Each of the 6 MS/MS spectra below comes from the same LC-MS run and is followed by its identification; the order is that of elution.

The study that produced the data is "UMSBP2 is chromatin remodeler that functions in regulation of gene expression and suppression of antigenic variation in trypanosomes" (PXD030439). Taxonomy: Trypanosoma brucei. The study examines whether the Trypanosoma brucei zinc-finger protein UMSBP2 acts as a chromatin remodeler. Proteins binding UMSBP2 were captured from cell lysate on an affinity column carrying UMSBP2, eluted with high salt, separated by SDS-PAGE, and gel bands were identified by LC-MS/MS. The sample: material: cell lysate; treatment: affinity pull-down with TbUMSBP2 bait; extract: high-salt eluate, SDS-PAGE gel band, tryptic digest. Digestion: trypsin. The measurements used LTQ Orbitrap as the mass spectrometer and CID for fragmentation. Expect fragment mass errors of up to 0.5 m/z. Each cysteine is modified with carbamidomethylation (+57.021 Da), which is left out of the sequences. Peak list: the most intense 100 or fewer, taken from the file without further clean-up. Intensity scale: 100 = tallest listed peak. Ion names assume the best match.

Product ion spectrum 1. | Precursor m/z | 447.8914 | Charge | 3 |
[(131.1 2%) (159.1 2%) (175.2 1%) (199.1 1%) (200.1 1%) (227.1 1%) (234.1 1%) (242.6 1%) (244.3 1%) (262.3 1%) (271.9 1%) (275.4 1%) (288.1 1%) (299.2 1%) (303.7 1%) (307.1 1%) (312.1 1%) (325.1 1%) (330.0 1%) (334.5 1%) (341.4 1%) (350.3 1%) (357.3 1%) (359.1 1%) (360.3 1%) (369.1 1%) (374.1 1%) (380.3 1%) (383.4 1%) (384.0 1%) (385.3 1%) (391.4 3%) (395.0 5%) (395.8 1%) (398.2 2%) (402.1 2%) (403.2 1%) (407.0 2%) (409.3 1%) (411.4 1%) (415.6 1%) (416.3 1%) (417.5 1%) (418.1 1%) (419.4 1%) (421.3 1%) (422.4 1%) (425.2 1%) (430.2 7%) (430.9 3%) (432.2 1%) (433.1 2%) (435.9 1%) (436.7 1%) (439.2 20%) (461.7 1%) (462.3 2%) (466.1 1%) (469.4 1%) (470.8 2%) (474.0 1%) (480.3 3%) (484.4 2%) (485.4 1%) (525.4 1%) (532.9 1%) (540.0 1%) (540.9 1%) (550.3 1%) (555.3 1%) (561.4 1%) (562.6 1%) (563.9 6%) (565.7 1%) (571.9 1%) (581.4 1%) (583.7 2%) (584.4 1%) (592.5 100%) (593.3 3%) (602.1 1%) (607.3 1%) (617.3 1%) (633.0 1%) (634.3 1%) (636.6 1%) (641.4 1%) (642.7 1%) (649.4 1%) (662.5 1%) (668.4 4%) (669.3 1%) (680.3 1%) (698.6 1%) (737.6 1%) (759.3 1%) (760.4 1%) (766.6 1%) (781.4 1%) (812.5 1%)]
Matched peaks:
- y4+, 484.4
- y9++, 563.9
- y10++, 592.5
- b4+, 402.1
- b4+ 13C, 403.2
- y4+ 13C, 485.4
First choice: SAGWQNDVVTHK
Match probability: 99%
Precursor mass error: +3.8 ppm
Matched intensity: 51%
Bond coverage: 4 of 11
Order not fixed by the main ion series: S1-A2, Q5-V8, V9-K12

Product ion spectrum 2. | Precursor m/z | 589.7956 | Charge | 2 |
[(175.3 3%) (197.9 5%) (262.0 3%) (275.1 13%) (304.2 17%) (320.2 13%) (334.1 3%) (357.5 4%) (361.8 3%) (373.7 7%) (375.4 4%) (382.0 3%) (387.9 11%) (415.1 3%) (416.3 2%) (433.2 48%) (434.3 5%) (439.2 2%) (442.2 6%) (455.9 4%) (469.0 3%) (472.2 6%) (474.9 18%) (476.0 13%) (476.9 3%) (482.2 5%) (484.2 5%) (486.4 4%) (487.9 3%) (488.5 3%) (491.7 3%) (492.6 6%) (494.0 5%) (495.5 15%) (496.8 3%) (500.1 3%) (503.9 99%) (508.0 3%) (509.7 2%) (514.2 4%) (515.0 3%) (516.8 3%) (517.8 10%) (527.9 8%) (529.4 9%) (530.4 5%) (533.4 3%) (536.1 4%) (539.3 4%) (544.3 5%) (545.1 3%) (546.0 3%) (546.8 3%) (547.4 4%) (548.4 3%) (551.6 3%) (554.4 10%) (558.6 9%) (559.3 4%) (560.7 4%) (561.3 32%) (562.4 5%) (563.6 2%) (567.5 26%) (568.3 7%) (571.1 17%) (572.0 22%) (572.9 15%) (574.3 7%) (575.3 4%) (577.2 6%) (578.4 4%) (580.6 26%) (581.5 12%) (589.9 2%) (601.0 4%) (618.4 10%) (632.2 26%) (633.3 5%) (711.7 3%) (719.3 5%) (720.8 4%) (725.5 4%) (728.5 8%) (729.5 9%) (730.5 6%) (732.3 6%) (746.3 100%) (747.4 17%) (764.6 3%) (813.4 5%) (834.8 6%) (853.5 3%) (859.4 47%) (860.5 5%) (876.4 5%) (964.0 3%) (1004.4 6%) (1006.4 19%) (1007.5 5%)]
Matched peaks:
- y2+, 304.2
- y3+, 433.2
- y4+, 561.3
- y5+, 632.2
- y6+, 746.3
- y7+, 859.4
- y8+, 1006.4
- y8++, 503.9
- b3+, 320.2
- b6+, 618.4
- b9+, 1004.4
- parent-H2O++, 580.6
- y3+ 13C, 434.3
- y4+ 13C, 562.4
- y5+ 13C, 633.3
- y6+ 13C, 747.4
- y7+ 13C, 860.5
- y8+ 13C, 1007.5
First choice: TAFLNAQEER
Match probability: 99%
Precursor mass error: +3.3 ppm
Matched intensity: 50%
Bond coverage: 8 of 9
Order not fixed by the main ion series: T1-A2

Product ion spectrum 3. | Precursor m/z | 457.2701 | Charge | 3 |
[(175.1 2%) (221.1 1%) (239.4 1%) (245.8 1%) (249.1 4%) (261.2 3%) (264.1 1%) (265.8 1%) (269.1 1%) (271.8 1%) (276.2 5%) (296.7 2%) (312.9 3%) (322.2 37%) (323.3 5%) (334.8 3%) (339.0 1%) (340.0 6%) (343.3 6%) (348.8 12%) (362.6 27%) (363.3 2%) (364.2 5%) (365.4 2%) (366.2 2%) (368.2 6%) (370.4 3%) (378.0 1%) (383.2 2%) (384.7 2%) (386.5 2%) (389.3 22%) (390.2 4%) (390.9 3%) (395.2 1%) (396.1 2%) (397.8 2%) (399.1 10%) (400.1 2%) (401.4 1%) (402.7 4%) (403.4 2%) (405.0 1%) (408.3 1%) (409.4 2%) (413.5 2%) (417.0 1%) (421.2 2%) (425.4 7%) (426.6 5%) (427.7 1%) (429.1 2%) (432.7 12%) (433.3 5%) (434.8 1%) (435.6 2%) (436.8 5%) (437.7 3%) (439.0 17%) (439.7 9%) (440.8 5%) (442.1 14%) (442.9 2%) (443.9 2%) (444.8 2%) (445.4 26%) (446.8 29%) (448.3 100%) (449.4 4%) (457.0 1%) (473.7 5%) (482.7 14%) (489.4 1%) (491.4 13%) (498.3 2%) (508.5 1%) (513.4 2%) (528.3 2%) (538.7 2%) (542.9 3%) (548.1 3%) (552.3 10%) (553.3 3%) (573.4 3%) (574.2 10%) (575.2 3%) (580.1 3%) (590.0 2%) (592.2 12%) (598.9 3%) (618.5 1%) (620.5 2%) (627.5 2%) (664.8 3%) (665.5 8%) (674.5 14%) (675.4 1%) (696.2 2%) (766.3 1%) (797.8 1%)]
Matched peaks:
- y1+, 175.1
- y2+, 276.2
- y3+, 389.3
- y5+, 573.4
- y6+, 674.5
- b7++, 348.8
- b8++, 399.1
- b10++, 491.4
- y4-H2O+, 442.1
- b9-H2O++, 446.8
- b10-H2O++ or b10-NH3++, 482.7
- y3+ 13C, 390.2
- y6+ 13C, 675.4
First choice: VGRPNTATLALTR
Match probability: 90%
Precursor mass error: +3.4 ppm
Matched intensity: 24%
Bond coverage: 5 of 12
Order not fixed by the main ion series: V1-A7, L9-A10

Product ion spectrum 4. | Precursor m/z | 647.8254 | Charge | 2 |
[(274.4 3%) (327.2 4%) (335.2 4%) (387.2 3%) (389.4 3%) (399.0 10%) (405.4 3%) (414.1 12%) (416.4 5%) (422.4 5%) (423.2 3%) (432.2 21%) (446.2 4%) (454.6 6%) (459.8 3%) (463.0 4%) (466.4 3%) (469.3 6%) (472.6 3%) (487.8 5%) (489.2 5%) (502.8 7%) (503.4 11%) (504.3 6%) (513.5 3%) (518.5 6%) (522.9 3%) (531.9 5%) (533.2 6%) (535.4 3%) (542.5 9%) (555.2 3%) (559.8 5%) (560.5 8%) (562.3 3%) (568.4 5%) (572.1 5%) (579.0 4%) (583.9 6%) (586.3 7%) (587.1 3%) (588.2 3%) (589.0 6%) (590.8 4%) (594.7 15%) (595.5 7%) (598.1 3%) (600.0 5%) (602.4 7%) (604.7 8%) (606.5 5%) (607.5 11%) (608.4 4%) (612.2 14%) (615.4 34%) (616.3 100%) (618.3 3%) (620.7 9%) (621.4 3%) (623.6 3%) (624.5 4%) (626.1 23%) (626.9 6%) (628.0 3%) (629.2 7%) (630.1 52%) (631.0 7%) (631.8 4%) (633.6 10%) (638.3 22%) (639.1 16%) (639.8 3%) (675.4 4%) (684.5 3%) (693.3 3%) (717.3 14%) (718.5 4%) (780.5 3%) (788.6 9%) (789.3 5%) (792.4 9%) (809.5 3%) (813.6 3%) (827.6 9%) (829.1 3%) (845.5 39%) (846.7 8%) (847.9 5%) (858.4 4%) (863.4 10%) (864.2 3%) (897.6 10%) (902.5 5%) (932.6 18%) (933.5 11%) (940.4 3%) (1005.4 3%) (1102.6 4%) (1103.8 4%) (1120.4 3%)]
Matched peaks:
- y5+, 503.4
- y6+, 602.4
- y7+, 717.3
- y8+, 788.6
- y9+, 845.5
- y10+, 932.6
- b8+, 693.3
- b9+, 792.4
- b10+, 863.4
- b6-H2O+, 489.2
- b11-H2O+, 902.5
- b13-H2O+, 1102.6
- a4+, 335.2
- y4-H2O+ or y9-H2O++, 414.1
- y4+ or b5-H2O+, 432.2
- y7+ 13C, 718.5
- b10+ 13C, 864.2
- y10+ 13C, 933.5
First choice: TGGFSGADVAGTVR
Match probability: 99%
Precursor mass error: +3.8 ppm
Matched intensity: 23%
Bond coverage: 7 of 13
Order not fixed by the main ion series: T1-F4, G11-R14

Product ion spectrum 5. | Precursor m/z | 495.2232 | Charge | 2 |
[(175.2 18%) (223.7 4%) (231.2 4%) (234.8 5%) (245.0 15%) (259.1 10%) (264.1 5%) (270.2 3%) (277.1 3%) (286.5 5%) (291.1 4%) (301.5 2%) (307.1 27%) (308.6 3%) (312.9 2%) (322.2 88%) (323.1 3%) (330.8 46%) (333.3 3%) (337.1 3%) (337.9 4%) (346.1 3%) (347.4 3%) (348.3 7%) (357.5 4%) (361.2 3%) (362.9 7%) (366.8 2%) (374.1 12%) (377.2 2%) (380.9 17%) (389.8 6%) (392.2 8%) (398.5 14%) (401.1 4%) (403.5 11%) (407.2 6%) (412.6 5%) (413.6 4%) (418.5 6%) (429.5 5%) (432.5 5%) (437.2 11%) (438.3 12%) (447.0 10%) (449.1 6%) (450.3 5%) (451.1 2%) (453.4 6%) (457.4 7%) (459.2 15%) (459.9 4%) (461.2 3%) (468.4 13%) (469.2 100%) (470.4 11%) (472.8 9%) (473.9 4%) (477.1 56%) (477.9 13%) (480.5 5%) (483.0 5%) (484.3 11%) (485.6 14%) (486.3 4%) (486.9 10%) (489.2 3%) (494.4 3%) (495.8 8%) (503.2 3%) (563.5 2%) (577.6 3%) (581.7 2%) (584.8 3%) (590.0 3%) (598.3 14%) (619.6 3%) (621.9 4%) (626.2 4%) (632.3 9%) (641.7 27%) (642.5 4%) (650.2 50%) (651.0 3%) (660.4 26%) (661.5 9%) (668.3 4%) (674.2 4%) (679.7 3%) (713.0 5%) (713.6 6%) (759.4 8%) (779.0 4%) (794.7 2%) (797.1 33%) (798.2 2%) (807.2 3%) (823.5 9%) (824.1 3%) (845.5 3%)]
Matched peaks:
- y1+, 175.2
- y2+, 322.2
- y3+, 469.2
- y4+, 598.3
- b2+, 277.1
- b3+, 392.2
- b5+, 668.3
- b2-H2O+, 259.1
- b3-H2O+, 374.1
- b4-H2O+, 503.2
- b5-H2O+, 650.2
- y3+ 13C, 470.4
- b5-H2O+ 13C, 651.0
First choice: EFDEFFR
Match probability: 95%
Precursor mass error: +2.8 ppm
Matched intensity: 32%
Bond coverage: 5 of 6
Order not fixed by the main ion series: E1-F2

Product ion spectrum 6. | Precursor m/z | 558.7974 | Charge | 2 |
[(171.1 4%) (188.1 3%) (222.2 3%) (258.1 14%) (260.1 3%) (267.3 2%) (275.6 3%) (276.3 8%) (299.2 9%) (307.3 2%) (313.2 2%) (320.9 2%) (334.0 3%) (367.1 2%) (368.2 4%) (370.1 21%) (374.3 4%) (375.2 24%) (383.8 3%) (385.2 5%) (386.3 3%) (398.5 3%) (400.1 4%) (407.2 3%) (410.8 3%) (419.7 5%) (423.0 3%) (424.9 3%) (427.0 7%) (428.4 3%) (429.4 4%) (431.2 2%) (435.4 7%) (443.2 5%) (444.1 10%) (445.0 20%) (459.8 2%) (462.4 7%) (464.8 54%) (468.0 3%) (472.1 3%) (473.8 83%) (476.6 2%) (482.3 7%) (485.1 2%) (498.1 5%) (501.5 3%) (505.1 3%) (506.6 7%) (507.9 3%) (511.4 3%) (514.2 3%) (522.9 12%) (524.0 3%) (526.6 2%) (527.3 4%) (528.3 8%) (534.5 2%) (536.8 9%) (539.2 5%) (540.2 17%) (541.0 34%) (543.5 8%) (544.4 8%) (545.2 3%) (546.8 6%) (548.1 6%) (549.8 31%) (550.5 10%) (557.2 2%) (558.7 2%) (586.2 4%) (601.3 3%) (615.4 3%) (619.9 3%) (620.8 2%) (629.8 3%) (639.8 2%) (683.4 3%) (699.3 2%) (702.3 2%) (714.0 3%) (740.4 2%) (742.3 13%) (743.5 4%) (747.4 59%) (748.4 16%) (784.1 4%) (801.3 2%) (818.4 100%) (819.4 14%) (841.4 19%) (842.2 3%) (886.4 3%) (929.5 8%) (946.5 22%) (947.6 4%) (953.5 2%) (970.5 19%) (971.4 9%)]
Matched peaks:
- y2+, 276.3
- y3+, 375.2
- y5+, 747.4
- y6+, 818.4
- y7+, 946.5
- y7++, 473.8
- b2+, 171.1
- b3+, 299.2
- b4+, 370.1
- b6+, 742.3
- b7+, 841.4
- b8+, 970.5
- y2-H2O+, 258.1
- y6-NH3+, 801.3
- y7-NH3+, 929.5
- y7-H2O++, 464.8
- b8-NH3+, 953.5
- a5+, 528.3
- parent-H2O++, 549.8
- b6+ 13C, 743.5
- y5+ 13C, 748.4
- y6+ 13C, 819.4
- b7+ 13C, 842.2
- y7+ 13C, 947.6
- b8+ 13C, 971.4
First choice: GLQAWWVEK
Match probability: 99%
Precursor mass error: +3.5 ppm
Matched intensity: 61%
Bond coverage: 6 of 8
Order not fixed by the main ion series: G1-L2